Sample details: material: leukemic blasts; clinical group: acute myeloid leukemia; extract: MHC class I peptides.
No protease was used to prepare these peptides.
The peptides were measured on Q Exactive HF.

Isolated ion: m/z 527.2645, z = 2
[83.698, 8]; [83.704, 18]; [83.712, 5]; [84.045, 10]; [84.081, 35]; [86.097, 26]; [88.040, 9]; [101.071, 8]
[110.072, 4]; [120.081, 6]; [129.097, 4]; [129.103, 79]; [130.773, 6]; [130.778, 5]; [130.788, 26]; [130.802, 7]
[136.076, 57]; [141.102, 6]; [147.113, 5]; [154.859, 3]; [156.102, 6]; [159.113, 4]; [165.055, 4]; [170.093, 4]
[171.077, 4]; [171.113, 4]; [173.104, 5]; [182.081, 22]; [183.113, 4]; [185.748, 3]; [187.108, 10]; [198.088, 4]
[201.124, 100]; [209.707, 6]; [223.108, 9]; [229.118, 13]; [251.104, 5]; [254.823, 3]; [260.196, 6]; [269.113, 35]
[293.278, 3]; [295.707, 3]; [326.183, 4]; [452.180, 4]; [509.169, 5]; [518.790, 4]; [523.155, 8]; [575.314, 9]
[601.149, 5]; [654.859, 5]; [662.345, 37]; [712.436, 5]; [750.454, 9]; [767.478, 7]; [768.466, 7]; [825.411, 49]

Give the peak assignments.
y1 147.113, y2 260.196, y5 575.314, y6 662.345, y7 825.411, b2 229.118, y1-H2O 129.103, a1 88.040, a2 201.124, int(YS-CO) 223.108, int(YS) 251.104, int(YSNS) 452.180, K-NH3 immonium 84.081, L/I immonium 86.097, Y immonium 136.076

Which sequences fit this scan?
DIYSNSNLK [confident, 98%]